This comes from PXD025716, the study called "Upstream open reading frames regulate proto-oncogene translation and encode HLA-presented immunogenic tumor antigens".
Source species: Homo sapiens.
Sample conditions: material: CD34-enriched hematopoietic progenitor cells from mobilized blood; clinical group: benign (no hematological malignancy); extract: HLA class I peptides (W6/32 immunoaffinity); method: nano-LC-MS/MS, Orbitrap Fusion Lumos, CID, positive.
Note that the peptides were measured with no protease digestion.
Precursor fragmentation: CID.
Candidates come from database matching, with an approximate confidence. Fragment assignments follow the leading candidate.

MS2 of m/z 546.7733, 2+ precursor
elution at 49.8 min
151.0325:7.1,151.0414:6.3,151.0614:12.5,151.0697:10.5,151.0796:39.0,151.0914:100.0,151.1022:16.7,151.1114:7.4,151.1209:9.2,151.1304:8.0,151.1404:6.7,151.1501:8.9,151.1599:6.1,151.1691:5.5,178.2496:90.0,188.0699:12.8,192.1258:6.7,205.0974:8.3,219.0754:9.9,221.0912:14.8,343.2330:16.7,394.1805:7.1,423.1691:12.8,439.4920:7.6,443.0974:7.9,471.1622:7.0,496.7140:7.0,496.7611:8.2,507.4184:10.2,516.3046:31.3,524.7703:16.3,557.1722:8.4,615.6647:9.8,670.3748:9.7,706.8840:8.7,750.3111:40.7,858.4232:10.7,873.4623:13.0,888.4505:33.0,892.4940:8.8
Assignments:
m/z 205.0974: y_1
m/z 423.1691: y_3
m/z 750.3111: y_6
m/z 343.2330: b_3
m/z 670.3748: b_6
m/z 888.4505: b_8
Hits:
1. KTLPTEAM(+15.99)W | probable
Modifications: oxidation on M8
Elemental formula: C49H77N11O15S
Calculated mass: 1091.5321 Da
Matched intensity: 18%
Cleavages seen: 3 of 8
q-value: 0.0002
Species: Homo sapiens
Precursor neutral mass: 1091.532 Da
Residues whose order the peaks leave open: K1-L3, P4-E6, A7-M8